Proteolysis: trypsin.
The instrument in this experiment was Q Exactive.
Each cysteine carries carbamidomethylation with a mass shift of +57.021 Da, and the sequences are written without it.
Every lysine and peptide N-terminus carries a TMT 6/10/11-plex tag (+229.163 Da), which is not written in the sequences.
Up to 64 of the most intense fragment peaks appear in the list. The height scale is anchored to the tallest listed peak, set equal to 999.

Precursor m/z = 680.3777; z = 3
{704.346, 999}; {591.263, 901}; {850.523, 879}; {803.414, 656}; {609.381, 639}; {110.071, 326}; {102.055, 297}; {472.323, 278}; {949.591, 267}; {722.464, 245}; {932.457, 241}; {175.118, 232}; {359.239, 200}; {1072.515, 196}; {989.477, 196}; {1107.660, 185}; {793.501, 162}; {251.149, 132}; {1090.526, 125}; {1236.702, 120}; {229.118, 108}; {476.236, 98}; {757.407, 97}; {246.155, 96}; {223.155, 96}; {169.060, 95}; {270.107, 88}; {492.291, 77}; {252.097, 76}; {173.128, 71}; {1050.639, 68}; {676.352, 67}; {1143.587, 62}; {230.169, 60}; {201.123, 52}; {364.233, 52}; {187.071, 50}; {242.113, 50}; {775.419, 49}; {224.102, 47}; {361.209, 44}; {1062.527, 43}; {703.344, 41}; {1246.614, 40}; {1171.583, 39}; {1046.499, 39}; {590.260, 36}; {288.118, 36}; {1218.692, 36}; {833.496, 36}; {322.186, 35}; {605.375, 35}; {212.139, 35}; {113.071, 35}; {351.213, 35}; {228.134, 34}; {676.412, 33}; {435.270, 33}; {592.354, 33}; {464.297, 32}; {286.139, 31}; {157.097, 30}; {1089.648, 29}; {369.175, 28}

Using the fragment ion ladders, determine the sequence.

Taking the precursor at m/z 680.3777 with its charge of 3+, we get a neutral mass of 2038.111 Da.

y ions in order from the C-terminus, measured from water plus a proton (19.018):
y1 175.118: +156.100 = R
y2 246.155: +71.037 = A
y3 359.239: +113.084 = L/I
y4 472.323: +113.084 = L/I
y5 609.381: +137.058 = H
y6 722.464: +113.083 = L/I
y7 793.501: +71.037 = A
y8 850.523: +57.022 = G
y9 949.591: +99.068 = V
y10 1050.639: +101.048 = T
y11 1107.660: +57.021 = G
y12 1236.702: +129.042 = E
Going from the last y ion to the whole peptide (MH+): 802.42 = an unread stretch

b ions, from the N-terminus, starting at a proton (1.007):
b1 361.209: +360.202 = M with the terminal +229.16
b2 476.236: +115.027 = D
b3 591.263: +115.027 = D
b4 704.346: +113.083 = L/I
b5 803.414: +99.068 = V
b6 932.457: +129.043 = E
b7 989.477: +57.020 = G
b8 1090.526: +101.049 = T
b(n) 1246.614: +156.088 = possibly R, or G + V

Sequence matched: MDDIVEGTVGALHILAR (theoretical mass 2038.108 Da). Telling L from I takes more than these masses.

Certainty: confident
Fragment assignments: {"102.055": "imm E", "110.071": "imm H", "157.097": "internal-VG", "169.060": "internal-EG-18", "173.128": "internal-TV-28", "175.118": "y1", "187.071": "internal-EG", "201.123": "internal-TV", "223.155": "internal-LH-28", "228.134": "internal-VGA", "229.118": "internal-DI", "230.169": "tag ion", "246.155": "y2", "251.149": "internal-LH", "270.107": "internal-EGT-18", "286.139": "internal-VEG", "288.118": "internal-EGT", "322.186": "internal-ALH", "359.239": "y3", "361.209": "b1", "364.233": "internal-LHI", "435.270": "internal-ALHI", "472.323": "y4", "476.236": "b2", "591.263": "b3", "592.354": "y5-17", "609.381": "y5", "676.352": "a4", "704.346": "b4", "722.464": "y6", "775.419": "a5", "793.501": "y7", "803.414": "b5", "833.496": "y8-17", "850.523": "y8", "932.457": "b6", "949.591": "y9", "989.477": "b7", "1050.639": "y10", "1062.527": "a8", "1072.515": "b8-18", "1089.648": "y11-18", "1090.526": "b8", "1107.660": "y11", "1171.583": "b9-18", "1218.692": "y12-18", "1236.702": "y12", "1246.614": "b10"}